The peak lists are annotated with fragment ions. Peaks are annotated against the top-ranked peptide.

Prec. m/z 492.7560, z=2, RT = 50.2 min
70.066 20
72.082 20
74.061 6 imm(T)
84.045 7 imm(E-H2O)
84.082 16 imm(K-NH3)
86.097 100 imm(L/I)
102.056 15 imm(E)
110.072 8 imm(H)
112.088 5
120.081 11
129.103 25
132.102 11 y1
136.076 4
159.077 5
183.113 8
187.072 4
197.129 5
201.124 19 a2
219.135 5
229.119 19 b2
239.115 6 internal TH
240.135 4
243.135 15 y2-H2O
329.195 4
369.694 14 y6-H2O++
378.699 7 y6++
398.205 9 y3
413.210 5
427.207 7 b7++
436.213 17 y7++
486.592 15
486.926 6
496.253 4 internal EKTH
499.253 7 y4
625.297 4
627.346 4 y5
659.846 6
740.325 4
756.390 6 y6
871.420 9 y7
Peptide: LDEKTHEL
Probability: 0.99
Modifications: none
Mass error: +5.1 ppm
Protein match: Pseudouridylate synthase PUS7L (PUS7L, Q9H0K6)
Observed mass: 983.497 Da
Order not fixed by the main ion series: H6-E7

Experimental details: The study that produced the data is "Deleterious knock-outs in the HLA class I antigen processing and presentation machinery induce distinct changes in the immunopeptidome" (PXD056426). The material is from Homo sapiens. Sample conditions: strain: HAP1; material: cultured cells; extract: HLA class I immunopeptides (W6/32 immunoprecipitation). Peptides analyzed as is, no protease digest. Measured on Q Exactive HF (HCD).